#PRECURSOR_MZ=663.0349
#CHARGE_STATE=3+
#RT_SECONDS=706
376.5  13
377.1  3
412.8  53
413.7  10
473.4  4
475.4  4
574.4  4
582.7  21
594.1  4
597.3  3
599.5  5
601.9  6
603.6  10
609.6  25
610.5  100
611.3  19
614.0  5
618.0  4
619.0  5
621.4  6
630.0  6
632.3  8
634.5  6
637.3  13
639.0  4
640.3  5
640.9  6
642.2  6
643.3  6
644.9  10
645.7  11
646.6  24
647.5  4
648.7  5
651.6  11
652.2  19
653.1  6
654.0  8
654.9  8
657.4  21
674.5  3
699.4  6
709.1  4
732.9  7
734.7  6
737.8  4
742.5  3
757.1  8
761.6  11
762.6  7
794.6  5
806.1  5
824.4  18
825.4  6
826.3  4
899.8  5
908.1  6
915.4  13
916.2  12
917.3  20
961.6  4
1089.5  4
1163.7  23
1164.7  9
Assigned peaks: 376.5 -> y1 +K[TMT6plex], 475.4 -> y2 +V, 603.6 -> y3 +Q, 674.5 -> y4 +A, 761.6 -> y5 +S, 1163.7 -> y8 +HQH, 582.7 -> y8^2, 824.4 -> b5, 412.8 -> b5^2, 961.6 -> b6 +H, 614.0 -> b8^2 +QH, 757.1 -> b11^2 +SAQ, 825.4 -> b5 isotope, 1164.7 -> y8 isotope
Best match: [TMT6plex]-ERPPDHQHSAQVK[TMT6plex] 0.98
Modifications: a TMT 6/10/11-plex tag on the N-terminus and a TMT 6/10/11-plex tag on K13; Explained intensity: 27%; Cleavages seen: 7 of 12; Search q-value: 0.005; Protein's organism: Homo sapiens; Observed mass: 1986.083 Da; Order not shown by the fragments: E1-D5, Q7-H8

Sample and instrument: Source organism: Homo sapiens. The study identifies LRMDA as a Commander (Retriever) binding protein that links Commander to RAB32, and tests its role in melanosome biogenesis and oculocutaneous albinism type 7. GFP-trap interactomes of GFP-LRMDA (wild type and point mutants) versus GFP in RPE1-hTERT cells, and of GFP-VPS26C in MNT1 melanocytes, were quantified with TMT multiplexed proteomics. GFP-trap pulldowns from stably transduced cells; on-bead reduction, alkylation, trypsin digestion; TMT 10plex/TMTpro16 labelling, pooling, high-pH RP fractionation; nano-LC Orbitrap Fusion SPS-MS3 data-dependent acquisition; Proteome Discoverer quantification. Experimental condition: material: GFP-trap pulldown from cultured cells; treatment: GFP-trap pull-down; method: TMT 10plex, high-pH fractionated, SPS-MS3, Proteome Discoverer result file. The digestion used trypsin. For these spectra the fragmentation method was CID. Low-resolution MS/MS; allow 0.5 m/z on fragment masses.